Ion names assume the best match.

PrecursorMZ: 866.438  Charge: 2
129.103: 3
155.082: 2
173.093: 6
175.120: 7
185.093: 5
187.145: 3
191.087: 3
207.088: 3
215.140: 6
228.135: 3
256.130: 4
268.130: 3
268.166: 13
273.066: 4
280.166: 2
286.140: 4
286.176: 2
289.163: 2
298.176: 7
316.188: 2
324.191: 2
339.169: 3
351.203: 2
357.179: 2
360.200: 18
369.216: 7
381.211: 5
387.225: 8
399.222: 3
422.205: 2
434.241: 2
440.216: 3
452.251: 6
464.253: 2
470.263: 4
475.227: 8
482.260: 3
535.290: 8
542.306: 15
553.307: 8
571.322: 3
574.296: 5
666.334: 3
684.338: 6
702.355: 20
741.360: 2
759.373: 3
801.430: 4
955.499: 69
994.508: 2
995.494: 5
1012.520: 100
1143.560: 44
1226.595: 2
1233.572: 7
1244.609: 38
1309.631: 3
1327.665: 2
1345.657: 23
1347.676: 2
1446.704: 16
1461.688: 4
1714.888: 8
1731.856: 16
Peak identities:
mz,ion
155.082,b2-H2O
173.093,b2
175.120,y1
187.145,internal-TI-CO
215.140,internal-TI
228.135,internal-VQ
268.166,b3-H2O
286.140,internal-VDA
286.176,b3
289.163,y2
298.176,internal-TIT-H2O
316.188,internal-TIT
360.200,y3
369.216,b4-H2O
387.225,b4
470.263,b5-H2O
475.227,y4
574.296,y5
684.338,y6-H2O
702.355,y6
759.373,b8-H2O
801.430,y7
955.499,y9
994.508,y10-H2O
995.494,y10-NH3
1012.520,y10
1143.560,y11
1226.595,y12-H2O
1244.609,y12
1345.657,y13
1446.704,y14
Peptide candidates:
#1 ATITTTMGPGVQVDANR (0.99)
Theoretical neutral mass: 1730.8621 Da
Backbone bonds with an ion: 14 of 16
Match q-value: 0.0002

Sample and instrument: The sample is from Streptomyces rimosus subsp. rimosus. The sample: material: cells. The digest was prepared with trypsin. MS/MS acquired on Q Exactive HF. Fragments with a clear isotope pattern were recalculated as singly charged ions.